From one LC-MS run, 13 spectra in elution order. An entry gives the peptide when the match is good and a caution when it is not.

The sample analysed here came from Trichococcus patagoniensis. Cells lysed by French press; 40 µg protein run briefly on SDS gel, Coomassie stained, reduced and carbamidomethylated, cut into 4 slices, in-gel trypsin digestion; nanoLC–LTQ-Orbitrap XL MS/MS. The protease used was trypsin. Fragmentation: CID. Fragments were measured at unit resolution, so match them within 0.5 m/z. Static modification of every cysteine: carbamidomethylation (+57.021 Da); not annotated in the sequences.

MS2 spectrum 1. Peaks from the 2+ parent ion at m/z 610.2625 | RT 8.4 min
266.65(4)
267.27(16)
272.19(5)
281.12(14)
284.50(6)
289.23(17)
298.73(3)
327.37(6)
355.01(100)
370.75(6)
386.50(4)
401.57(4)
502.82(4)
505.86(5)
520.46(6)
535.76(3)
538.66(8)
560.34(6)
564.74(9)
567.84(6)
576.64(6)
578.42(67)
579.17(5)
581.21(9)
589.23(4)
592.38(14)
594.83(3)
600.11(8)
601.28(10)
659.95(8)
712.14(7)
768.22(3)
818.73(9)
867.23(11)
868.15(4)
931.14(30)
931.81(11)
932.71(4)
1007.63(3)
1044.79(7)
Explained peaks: 289.23 is y2 +NR, 560.34 is y4 +RD, 281.12 is y4²⁺, 327.37 is b2 +YY, 931.14 is b7, 601.28 is p-H2O²⁺
First choice: YYAM(+15.99)DRDNR
Match confidence: 0.90

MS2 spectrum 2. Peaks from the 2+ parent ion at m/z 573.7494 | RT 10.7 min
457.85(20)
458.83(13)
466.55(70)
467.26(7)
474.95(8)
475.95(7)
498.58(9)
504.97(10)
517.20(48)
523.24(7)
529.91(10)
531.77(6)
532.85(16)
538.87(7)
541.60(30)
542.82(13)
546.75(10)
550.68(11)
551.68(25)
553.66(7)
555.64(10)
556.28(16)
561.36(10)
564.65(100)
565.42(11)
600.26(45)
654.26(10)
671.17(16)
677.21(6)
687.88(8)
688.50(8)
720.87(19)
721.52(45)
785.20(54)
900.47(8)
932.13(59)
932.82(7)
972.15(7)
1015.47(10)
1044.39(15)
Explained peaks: 600.26 is y4, 671.17 is y5 +A, 785.20 is y6 +N, 932.13 is y7 +M(+15.99), 466.55 is y7²⁺, 517.20 is y8²⁺ +T, 972.15 is b8, 654.26 is y5-NH3, 677.21 is b6-NH3, 564.65 is p-H2O²⁺
First choice: ITM(+15.99)NAM(+15.99)YDR
Match confidence: 0.99

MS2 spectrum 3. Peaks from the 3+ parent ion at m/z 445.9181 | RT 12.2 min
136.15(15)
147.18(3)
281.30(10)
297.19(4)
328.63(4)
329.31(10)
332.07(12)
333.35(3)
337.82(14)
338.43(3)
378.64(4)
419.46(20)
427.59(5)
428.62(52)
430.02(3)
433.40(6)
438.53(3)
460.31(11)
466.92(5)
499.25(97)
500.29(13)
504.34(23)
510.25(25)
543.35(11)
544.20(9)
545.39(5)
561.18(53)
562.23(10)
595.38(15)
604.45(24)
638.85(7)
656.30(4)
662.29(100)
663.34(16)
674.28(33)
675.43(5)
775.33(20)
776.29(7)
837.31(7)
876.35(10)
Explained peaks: 147.18 is y1 +K, 332.07 is y3 +GQ, 460.31 is y4 +K, 561.18 is y5 +T, 281.30 is y5²⁺, 674.28 is y6 +I, 337.82 is y6²⁺, 837.31 is y7 +Y, 419.46 is y7²⁺, 504.34 is y9²⁺ +VA, 499.25 is b5, 662.29 is b6 +Y, 775.33 is b7 +I, 876.35 is b8 +T, 438.53 is b8²⁺, 595.38 is b11²⁺ +KGQ, 543.35 is y5-H2O, 656.30 is y6-H2O, 328.63 is y6-H2O²⁺, 136.15 is immonium Y, 500.29 is b5+i, 562.23 is y5+i, 663.34 is b6+i, 675.43 is y6+i, 776.29 is b7+i
First choice: RGDVAYITKGQK
Match confidence: 0.99

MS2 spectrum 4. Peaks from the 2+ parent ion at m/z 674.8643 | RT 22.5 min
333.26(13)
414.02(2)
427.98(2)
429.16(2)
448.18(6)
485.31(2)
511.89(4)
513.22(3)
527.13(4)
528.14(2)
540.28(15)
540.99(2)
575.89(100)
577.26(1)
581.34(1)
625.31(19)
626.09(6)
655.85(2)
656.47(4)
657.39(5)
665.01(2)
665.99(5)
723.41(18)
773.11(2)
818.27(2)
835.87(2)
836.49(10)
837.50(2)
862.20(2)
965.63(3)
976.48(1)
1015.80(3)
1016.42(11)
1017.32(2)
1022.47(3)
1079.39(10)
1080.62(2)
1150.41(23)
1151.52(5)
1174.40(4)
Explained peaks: 333.26 is y3 +SAR, 448.18 is y4 +D, 723.41 is y6 +FK, 836.49 is y7 +I, 965.63 is y8 +E, 1022.47 is y9 +G, 511.89 is y9²⁺, 1079.39 is y10 +G, 540.28 is y10²⁺, 1150.41 is y11 +A, 575.89 is y11²⁺, 625.31 is y12²⁺ +V, 513.22 is b6, 1016.42 is b10, 1174.40 is b12 +SA, 665.99 is p-H2O²⁺, 837.50 is y7+i, 1017.32 is b10+i, 1151.52 is y11+i
First choice: VVAGGEIFKDSAR
Match confidence: 0.99

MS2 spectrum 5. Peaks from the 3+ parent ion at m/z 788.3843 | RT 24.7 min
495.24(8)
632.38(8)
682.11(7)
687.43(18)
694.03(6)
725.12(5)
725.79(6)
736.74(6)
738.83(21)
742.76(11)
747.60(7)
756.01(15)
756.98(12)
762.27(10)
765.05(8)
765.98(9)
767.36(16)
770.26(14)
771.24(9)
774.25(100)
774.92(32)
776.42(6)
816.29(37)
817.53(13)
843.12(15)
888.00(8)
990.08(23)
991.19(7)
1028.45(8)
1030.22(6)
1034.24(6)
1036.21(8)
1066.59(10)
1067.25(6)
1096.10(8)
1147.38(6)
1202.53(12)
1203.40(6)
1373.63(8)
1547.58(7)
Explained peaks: 816.29 is y8, 1147.38 is y11 +M(+15.99)LA, 1373.63 is y13 +PE, 687.43 is y13²⁺, 1036.21 is y21²⁺, 843.12 is b9, 990.08 is b10 +M(+15.99), 682.11 is b13²⁺ +PEM(+15.99), 738.83 is b14²⁺ +L, 1547.58 is b15 +A, 774.25 is b15²⁺, 1066.59 is b21²⁺, 991.19 is b10+i
First choice: YEGPKGGPGM(+15.99)PEM(+15.99)LAPTSSIVGR
Match confidence: 0.90

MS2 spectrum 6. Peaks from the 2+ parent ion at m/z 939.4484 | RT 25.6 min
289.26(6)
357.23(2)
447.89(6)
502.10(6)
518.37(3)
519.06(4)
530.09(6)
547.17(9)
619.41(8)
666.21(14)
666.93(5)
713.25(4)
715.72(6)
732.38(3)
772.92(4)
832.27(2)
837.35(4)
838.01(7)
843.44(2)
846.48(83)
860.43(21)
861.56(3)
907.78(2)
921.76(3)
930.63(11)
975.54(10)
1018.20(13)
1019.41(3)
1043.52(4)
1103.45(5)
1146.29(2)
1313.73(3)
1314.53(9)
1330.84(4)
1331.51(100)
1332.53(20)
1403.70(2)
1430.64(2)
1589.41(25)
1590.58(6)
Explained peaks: 289.26 is y2 +NR, 518.37 is y4 +ND, 619.41 is y5 +T, 732.38 is y6 +I, 860.43 is y8 +GA, 975.54 is y9 +D, 1103.45 is y10 +K, 1331.51 is y12 +PM, 666.21 is y12²⁺, 1430.64 is y13 +V, 715.72 is y13²⁺, 772.92 is y14²⁺ +N, 846.48 is y15²⁺ +F, 547.17 is b5, 1018.20 is b9, 1146.29 is b11 +GA, 1589.41 is b15, 1313.73 is y12-H2O, 1314.53 is y12-NH3, 837.35 is y15-H2O²⁺, 530.09 is b5-NH3, 519.06 is a5, 930.63 is p-H2O²⁺, 861.56 is y8+i, 1332.53 is y12+i, 1590.58 is b15+i
First choice: ADFNVPMKDGAITNDNR
Match confidence: 0.99

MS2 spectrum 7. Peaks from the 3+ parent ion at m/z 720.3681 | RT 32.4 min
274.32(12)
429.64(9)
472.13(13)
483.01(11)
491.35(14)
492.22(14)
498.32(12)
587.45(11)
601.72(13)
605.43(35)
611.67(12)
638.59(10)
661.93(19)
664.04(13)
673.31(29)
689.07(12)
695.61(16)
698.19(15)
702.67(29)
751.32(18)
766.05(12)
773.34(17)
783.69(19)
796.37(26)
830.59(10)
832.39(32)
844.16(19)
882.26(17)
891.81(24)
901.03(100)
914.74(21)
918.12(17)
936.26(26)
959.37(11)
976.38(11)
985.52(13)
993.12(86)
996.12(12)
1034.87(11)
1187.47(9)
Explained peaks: 472.13 is y4, 587.45 is y5 +D, 673.31 is b13²⁺, 901.03 is b17²⁺, 993.12 is b19²⁺ +AL, 796.37 is y7-H2O, 959.37 is b9 or y18²⁺
First choice: ELEESKTAAADEAVQDLALR
Match confidence: 0.90

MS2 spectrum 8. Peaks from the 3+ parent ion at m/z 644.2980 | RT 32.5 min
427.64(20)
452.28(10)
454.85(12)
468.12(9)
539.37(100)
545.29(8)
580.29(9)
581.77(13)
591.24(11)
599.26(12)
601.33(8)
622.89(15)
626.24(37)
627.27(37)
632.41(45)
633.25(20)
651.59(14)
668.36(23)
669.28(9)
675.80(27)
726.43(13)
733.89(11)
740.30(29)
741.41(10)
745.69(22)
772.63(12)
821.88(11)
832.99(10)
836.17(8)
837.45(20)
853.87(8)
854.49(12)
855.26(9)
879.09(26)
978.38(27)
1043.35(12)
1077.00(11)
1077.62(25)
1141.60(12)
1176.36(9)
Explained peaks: 452.28 is y3 +YNR, 668.36 is y5 +SE, 854.49 is y6 +W, 978.38 is b8, 1077.62 is b9 +V, 539.37 is b9²⁺, 632.41 is b10²⁺ +W, 675.80 is b11²⁺ +S, 740.30 is b12²⁺ +E, 821.88 is b13²⁺ +Y, 879.09 is b14²⁺ +N, 837.45 is y6-NH3, 669.28 is y5+i
First choice: YTRPEMAEVWSEYNR
Match confidence: 0.99

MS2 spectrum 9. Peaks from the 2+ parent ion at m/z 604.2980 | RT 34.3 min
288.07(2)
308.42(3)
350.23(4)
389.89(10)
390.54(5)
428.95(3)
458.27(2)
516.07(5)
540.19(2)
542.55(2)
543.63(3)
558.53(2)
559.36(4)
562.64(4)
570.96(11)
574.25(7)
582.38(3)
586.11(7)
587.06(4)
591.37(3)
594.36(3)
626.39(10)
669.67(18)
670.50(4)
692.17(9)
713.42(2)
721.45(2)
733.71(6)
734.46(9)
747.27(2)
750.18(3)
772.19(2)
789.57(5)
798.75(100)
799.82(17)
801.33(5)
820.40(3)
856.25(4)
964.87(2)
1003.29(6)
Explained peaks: 692.17 is y7, 516.07 is b5, 1003.29 is b10, 801.33 is b8-H2O
First choice: AMSIITDSAIEG
Match confidence: 0.90

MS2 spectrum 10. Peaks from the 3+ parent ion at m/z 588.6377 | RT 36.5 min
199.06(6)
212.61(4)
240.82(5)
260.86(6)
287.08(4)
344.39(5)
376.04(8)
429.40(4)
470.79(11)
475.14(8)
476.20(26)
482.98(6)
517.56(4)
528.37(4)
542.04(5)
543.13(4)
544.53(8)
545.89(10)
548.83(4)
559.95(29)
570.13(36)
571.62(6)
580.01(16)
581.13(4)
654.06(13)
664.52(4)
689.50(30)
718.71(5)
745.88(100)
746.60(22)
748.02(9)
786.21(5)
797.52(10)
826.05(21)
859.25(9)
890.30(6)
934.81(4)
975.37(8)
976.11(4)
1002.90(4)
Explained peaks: 476.20 is y7²⁺, 654.06 is y10²⁺ +EPE, 689.50 is y11²⁺ +A, 745.88 is y12²⁺ +L, 826.05 is y13²⁺ +C
First choice: ICLAEPEMFRTQLR
Match confidence: 0.90

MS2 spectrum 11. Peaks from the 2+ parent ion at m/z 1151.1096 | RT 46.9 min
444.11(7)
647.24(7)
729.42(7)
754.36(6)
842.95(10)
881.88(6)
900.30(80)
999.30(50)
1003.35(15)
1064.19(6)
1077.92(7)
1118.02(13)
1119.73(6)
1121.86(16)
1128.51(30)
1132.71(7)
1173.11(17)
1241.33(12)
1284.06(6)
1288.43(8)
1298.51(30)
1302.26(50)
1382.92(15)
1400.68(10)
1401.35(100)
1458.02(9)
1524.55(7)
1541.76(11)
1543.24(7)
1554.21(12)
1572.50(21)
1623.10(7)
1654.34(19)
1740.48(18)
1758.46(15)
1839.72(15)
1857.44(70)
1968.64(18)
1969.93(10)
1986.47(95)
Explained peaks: 444.11 is y4, 729.42 is y7 +SVV, 900.30 is y9 +GN, 999.30 is y10 +V, 1128.51 is y11 +E, 1241.33 is y12 +L, 1298.51 is y13 +G, 1541.76 is y15 +QD, 647.24 is b6, 1003.35 is b9 +LQD, 1302.26 is b12 +GLE, 1401.35 is b13 +V, 1572.50 is b15 +GN, 1758.46 is b17 +SV, 1524.55 is y15-NH3, 1740.48 is b17-H2O, 1839.72 is b18-H2O, 1968.64 is b19-H2O, 1969.93 is b19-NH3
First choice: SAFVIELQDGLEVGNSVVEPAK
Match confidence: 0.90

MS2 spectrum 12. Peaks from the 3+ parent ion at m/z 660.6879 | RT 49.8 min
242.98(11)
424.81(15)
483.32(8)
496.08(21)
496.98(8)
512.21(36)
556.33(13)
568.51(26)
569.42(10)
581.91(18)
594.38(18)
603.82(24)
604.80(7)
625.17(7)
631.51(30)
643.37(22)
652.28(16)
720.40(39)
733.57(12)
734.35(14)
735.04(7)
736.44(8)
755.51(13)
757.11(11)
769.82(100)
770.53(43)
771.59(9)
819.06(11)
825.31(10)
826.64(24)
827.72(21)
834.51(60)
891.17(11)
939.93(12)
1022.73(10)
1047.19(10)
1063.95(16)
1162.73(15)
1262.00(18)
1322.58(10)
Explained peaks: 483.32 is y8²⁺, 1022.73 is y9 +G, 512.21 is y9²⁺, 568.51 is y10²⁺ +I, 603.82 is y11²⁺ +A, 734.35 is y13²⁺ +FL, 769.82 is y14²⁺ +A, 556.33 is y15³⁺ +E, 594.38 is y16³⁺ +L, 643.37 is b6-H2O
First choice: EALEAFLAIGERDGFITK
Match confidence: 0.90

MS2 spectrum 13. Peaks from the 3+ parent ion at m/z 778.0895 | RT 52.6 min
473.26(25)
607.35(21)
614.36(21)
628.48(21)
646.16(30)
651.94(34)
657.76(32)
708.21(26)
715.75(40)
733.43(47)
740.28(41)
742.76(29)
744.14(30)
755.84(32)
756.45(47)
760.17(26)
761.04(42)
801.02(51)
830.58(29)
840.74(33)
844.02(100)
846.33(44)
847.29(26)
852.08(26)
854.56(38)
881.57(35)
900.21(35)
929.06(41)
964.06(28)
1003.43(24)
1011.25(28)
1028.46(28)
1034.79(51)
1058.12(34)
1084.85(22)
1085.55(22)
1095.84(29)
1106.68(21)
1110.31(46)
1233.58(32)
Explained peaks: 646.16 is y6, 733.43 is y7 +S, 846.33 is y8 +L, 473.26 is y9²⁺ +V, 844.02 is b16²⁺, 929.06 is b18²⁺ +GL, 744.14 is b14²⁺ or y14²⁺, 847.29 is y8+i
First choice: VSGITNLCLNSIDVLSGLETVK
Match confidence: 0.60